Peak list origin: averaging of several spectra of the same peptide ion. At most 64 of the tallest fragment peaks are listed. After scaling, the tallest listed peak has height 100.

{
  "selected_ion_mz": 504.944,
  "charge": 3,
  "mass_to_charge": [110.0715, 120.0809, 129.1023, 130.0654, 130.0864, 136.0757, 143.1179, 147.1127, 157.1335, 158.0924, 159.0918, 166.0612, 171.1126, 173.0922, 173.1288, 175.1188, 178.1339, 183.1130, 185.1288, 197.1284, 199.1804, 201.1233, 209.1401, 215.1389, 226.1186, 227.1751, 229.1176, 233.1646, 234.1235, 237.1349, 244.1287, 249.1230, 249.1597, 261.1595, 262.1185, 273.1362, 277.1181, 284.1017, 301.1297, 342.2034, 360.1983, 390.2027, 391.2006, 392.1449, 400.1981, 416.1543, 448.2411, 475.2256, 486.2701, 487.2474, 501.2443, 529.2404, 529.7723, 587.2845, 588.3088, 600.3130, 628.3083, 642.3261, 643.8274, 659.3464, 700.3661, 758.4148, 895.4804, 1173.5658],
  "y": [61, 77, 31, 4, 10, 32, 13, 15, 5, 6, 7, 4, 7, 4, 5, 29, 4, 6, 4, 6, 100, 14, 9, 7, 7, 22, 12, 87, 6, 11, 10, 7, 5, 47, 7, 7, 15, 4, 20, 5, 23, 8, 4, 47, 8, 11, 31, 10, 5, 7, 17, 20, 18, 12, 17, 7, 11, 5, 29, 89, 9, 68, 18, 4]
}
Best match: LILDYHVALDNAR, confident, 99%
Modifications: none; Chemical formula: C68H109N19O20; Matched intensity: 60%; Bond coverage: 11 of 12; Protein match: Adenylosuccinate synthetase (purA, P0A7D4); Organism: Escherichia coli
Fragment ions: 110.0715 imm H | 136.0757 imm Y | 143.1179 internal-VA-CO | 157.1335 internal-AL-CO | 158.0924 y1-NH3 | 171.1126 internal-VA | 175.1188 y1 | 185.1288 internal-AL | 199.1804 a2 | 201.1233 internal-LD-CO | 209.1401 internal-HV-CO | 227.1751 b2 | 229.1176 internal-LD | 237.1349 internal-HV | 273.1362 internal-YH-CO | 301.1297 internal-YH | 342.2034 internal-ILD | 360.1983 y3 | 400.1981 internal-YHV | 416.1543 internal-DYH | 448.2411 y8 2+ | 475.2256 y4 | 529.2404 internal-LDYH | 529.7723 y9 2+ | 587.2845 y10 2+ | 588.3088 y5 | 642.3261 y6-NH3 | 643.8274 y11 2+ | 659.3464 y6 | 700.3661 y12 2+ | 758.4148 y7 | 895.4804 y8 | 1173.5658 y10

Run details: The material is from Escherichia coli. MS/MS fragmentation: HCD.